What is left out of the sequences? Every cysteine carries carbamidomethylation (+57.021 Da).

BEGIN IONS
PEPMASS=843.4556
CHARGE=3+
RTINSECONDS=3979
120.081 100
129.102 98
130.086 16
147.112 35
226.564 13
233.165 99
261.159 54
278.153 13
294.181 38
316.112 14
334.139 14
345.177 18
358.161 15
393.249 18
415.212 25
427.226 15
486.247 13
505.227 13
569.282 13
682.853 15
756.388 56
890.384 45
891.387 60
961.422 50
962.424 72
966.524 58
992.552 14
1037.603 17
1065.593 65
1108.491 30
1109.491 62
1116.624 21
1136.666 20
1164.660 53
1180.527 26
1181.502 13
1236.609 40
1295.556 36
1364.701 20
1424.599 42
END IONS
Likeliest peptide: RVLEEEPLVVKDESVENAVVFK, probability 90%
Chemical formula: C113H186N28O37
Calculated mass: 2527.3534 Da
Matched intensity: 46%
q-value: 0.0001
From protein: Small-conductance mechanosensitive channel (Ferpe_1522, H9UDJ7)
Position in protein: 185-206
Species: Fervidobacterium pennivorans
Measured neutral mass: 2527.345 Da
Order not shown by the fragments: R1-E6, D12-V19
Fragment assignments: y1 147.112, y2 294.181, y3 393.249, y11 1236.609, y12 1364.701, y12^2+ 682.853, b6 756.388, b7^2+ 427.226, b8 966.524, b9 1065.593, b10 1164.660, y1-18 129.102, y1-17 130.086, b2-17^2+ 120.081, a9 1037.603, a10 1136.666

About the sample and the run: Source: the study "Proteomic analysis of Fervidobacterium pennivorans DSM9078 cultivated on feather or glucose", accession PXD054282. The analysed material came from Fervidobacterium pennivorans DSM 9078. Conditions of this sample: strain: DSM 9078; genome: CP003260. Peptides were generated by digestion with trypsin. These spectra were measured on Orbitrap Exploris 480.